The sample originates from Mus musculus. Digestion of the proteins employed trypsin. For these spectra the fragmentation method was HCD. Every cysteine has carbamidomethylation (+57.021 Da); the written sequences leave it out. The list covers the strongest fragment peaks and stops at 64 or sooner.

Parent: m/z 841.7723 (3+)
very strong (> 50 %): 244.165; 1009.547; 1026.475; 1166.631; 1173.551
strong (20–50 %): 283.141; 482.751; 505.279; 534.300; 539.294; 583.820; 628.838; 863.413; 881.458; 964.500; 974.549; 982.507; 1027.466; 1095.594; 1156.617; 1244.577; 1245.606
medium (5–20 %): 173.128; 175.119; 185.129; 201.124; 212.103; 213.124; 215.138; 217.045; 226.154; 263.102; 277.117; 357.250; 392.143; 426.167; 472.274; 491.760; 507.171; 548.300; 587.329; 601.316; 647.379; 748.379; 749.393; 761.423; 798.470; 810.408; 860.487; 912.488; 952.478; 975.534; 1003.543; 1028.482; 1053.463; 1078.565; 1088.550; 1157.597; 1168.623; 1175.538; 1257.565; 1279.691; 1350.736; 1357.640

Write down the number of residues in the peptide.
Residues: 24.

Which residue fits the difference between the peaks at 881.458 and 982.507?
Taking the difference yields 101.049, in agreement with threonine (T), residue mass 101.048.

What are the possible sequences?
AGLVAGHGFATLALAFYDFEDLPK
Reliability: firm, 99%

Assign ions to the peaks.
244.165 y(2) +PK, 357.250 y(3) +L, 472.274 y(4) +D, 601.316 y(5) +E, 748.379 y(6) +F, 863.413 y(7) +D, 1026.475 y(8) +Y, 1173.551 y(9) +F, 1244.577 y(10) +A, 1357.640 y(11) +L, 881.458 b(10), 982.507 b(11) +T, 491.760 b(11)^2, 1095.594 b(12) +L, 548.300 b(12)^2, 1166.631 b(13) +A, 583.820 b(13)^2, 1279.691 b(14) +L, 1350.736 b(15) +A, 226.154 y(2)-H2O, 964.500 b(11)-H2O, 482.751 b(11)-H2O^2, 539.294 b(12)-H2O^2, 185.129 internal LA, 215.138 internal TL, 263.102 internal DF, 277.117 internal FE, 392.143 internal DFE, 426.167 internal FYD, 507.171 internal DFED

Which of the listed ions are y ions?
y2, y3, y4, y5, y6, y7, y8, y9, y10 and y11.

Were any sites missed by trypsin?
Count: 0.

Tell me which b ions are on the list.
b10, b11, b12, b13, b14 and b15.